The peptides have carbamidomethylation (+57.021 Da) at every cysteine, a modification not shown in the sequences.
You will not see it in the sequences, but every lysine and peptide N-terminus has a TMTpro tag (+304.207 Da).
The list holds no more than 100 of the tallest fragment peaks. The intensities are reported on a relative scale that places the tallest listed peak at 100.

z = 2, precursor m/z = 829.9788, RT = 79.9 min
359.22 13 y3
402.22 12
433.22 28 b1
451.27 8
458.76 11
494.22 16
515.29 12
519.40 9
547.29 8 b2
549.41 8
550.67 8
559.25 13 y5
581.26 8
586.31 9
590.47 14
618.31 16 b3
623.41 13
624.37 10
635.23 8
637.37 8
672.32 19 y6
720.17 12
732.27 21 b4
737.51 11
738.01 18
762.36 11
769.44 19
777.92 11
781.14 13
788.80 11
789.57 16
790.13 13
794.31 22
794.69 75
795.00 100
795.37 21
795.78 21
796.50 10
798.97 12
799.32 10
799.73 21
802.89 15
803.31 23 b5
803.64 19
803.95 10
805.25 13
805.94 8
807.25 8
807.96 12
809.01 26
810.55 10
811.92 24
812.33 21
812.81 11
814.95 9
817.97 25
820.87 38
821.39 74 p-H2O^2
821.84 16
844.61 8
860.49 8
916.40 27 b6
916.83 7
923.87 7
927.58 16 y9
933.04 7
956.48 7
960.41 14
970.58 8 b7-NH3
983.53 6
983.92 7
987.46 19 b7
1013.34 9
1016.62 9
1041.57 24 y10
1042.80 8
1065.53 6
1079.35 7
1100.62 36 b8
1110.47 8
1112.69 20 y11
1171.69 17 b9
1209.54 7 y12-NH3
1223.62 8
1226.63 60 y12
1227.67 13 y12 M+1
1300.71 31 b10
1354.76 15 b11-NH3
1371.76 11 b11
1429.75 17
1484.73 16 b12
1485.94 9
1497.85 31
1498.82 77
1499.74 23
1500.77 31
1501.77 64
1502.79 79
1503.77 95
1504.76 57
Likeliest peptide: QNANALALAEALR
Est. probability: 99%
Alternative assignments: nothing close
PTMs: only the fixed ones | Intensity explained: 27% | Protein match: Cystathionine gamma-lyase (KY5_4018, A0A291QC05) | Organism: Streptomyces formicae

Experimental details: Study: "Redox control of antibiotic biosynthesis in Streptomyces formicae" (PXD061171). Organism(s): Streptomyces formicae. Conditions of this sample: material: whole-cell biomass; medium: SFM agar; time: 5 days growth. Proteolysis: trypsin. Note that the data were acquired on Orbitrap Eclipse with CID fragmentation. Expect fragment mass errors of up to 0.5 m/z.